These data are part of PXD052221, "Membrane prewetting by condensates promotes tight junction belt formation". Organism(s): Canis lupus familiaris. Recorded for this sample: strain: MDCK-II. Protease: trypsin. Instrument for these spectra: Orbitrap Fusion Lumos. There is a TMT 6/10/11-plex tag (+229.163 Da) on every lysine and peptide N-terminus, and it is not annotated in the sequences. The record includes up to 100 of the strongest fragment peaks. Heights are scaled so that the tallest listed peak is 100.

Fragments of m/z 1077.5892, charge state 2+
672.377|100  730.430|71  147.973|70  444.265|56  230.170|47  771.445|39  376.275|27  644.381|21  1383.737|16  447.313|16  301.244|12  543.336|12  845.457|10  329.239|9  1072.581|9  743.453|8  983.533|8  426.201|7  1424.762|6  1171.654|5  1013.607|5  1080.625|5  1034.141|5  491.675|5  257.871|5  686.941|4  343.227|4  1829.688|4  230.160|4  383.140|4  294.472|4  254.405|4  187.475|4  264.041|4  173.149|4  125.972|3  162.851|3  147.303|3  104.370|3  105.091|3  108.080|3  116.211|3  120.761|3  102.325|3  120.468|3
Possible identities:
  VDVEVPDVNIDGPEAK, 99%
Mods: only the fixed ones
Explained intensity: 74%
Bond coverage: 11 of 15
Peaks accounted for: whole tag (230.170), a1 (301.244), b1 (329.239), y1 (376.275), int PDVN (426.201), b2 (444.265), y2 (447.313), b3 (543.336), a4 (644.381), b4 (672.377), y5 (730.430), a5 (743.453), b5 (771.445), y6 (845.457), b7 (983.533), y8 (1072.581), y9 (1171.654), y11 (1383.737), b11 (1424.762)